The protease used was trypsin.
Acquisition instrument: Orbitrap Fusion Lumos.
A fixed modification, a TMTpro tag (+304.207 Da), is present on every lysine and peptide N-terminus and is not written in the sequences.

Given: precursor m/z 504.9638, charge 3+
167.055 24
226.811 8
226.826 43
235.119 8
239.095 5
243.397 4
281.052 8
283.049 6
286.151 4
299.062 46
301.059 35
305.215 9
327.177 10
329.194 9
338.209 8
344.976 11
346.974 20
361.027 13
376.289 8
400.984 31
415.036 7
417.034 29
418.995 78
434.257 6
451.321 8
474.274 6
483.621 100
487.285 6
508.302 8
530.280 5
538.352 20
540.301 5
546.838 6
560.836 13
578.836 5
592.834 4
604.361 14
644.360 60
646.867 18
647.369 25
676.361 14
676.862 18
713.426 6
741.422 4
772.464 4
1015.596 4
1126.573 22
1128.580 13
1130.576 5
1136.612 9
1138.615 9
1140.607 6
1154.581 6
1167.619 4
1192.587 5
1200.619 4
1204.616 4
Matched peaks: {"y1 +K": 451.321, "y2 +S": 538.352, "y3++ +H": 338.209, "y4 +P": 772.464, "b3 +VAE": 604.361, "b4 +H": 741.422, "a1": 376.289, "a4": 713.426, "whole tag": 305.215}
What it could be:
#1 VAEHPHSK (0.90)
PTMs: only the fixed ones
Calculated monoisotopic mass: 1511.8706 Da
Precursor mass error: -0.7 ppm
Measured neutral mass: 1511.870 Da